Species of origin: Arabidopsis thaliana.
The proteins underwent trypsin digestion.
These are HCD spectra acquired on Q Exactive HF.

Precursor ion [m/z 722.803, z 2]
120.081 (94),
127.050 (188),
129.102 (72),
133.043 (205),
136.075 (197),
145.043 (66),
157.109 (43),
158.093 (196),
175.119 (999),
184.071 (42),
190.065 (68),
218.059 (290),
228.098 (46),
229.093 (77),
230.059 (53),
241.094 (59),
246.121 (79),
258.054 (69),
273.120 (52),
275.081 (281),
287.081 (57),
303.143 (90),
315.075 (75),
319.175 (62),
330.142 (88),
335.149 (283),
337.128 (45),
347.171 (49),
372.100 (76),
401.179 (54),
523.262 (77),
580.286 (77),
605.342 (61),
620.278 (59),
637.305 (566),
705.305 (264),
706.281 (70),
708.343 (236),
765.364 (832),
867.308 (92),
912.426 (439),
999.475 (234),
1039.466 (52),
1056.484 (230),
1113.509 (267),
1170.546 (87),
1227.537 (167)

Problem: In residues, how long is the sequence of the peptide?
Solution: 17 residues long.

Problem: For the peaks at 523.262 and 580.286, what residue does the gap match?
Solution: Between the peaks lies a gap of 57.024, matching glycine (G), for which the residue mass is 57.021.

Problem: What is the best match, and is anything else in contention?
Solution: C[Carbamidomethyl]GGGGGSFGAGGGFGSR (99%)

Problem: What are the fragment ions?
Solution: [(175.119, "y1"), (319.175, "y3"), (523.262, "y5"), (580.286, "y6"), (637.305, "y7"), (708.343, "y8"), (765.364, "y9"), (912.426, "y10"), (999.475, "y11"), (1056.484, "y12"), (1113.509, "y13"), (218.059, "b2"), (275.081, "b3"), (157.109, "y1-H2O"), (158.093, "y1-NH3"), (620.278, "y7-NH3"), (1039.466, "y12-NH3"), (133.043, "a1"), (190.065, "a2"), (229.093, "internal-GGGG"), (120.081, "F immonium")]

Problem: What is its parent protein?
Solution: Keratin, type II cytoskeletal 1 (KRT1, P04264, Homo sapiens), residues 49 to 65.